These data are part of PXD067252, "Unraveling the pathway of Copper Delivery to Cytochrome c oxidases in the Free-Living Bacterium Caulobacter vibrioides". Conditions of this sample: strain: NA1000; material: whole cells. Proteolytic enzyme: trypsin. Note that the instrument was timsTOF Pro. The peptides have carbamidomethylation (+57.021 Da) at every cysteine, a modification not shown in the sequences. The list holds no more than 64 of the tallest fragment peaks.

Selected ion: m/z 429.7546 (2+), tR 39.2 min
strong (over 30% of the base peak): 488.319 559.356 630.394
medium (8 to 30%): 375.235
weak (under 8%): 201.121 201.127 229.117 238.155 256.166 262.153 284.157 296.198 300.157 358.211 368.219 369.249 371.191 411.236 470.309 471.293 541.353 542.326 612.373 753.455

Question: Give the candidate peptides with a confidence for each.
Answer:
* DLAALLSR	firm, 99%

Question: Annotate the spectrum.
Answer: a2 201.121, b2 229.117, internal LAA 256.166, y2 262.153, b3 300.157, y3-NH3 358.211, internal LAAL 369.249, b4 371.191, y3 375.235, y4-H2O 470.309, y4-NH3 471.293, y4 488.319, y5-H2O 541.353, y5-NH3 542.326, y5 559.356, y6 630.394

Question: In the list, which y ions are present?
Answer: y2, y3, y4, y5 and y6.

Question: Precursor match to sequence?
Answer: A theoretical m/z of 429.7558 puts the error at -2.8 ppm.